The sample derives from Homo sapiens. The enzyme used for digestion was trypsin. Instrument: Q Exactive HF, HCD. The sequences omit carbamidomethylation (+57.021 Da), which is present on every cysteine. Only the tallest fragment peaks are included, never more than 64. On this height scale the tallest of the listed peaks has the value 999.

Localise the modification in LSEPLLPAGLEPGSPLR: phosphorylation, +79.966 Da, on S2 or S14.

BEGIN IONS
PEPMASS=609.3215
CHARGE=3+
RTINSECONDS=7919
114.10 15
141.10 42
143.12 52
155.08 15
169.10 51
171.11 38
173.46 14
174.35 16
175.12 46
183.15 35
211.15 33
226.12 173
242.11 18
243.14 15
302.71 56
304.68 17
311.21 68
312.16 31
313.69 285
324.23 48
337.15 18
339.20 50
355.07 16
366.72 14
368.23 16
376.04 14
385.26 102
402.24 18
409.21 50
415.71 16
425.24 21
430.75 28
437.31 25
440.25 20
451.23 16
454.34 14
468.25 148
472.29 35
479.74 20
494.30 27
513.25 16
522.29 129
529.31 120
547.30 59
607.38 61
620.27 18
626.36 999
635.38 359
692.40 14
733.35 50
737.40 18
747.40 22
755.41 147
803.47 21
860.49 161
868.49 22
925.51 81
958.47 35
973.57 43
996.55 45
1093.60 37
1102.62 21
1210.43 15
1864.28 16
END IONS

y6++ at 313.69, y6 at 626.36 and y7 at 755.41 will fit S2 but will not fit S14. The position is S2, as in LS[Phospho]EPLLPAGLEPGSPLR.

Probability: 99%
Fragment assignments: 141.10: internal-PA-CO, 143.12: internal-GL-CO, 155.08: internal-PG, 169.10: internal-PA, 171.11: internal-GL, 175.12: y1, 183.15: internal-PL-CO, 211.15: internal-PL, 226.12: internal-PAG, 242.11: internal-PGS, 243.14: internal-LE, 304.68: y6-H2O++, 312.16: b3-H3PO4, 313.69: y6++, 324.23: internal-PLL, 339.20: internal-LPAG, 368.23: y3-NH3, 385.26: y3, 409.21: b4-H3PO4, 468.25: internal-PAGLE, 472.29: y4, 522.29: b5-H3PO4, 529.31: y5, 547.30: y11++, 620.27: b5, 626.36: y6, 635.38: b6-H3PO4, 733.35: b6, 737.40: y7-H2O, 755.41: y7, 803.47: b8-H3PO4, 860.49: b9-H3PO4, 868.49: y8, 925.51: y9, 958.47: b9, 973.57: b10-H3PO4, 996.55: y10, 1093.60: y11, 1102.62: b11-H3PO4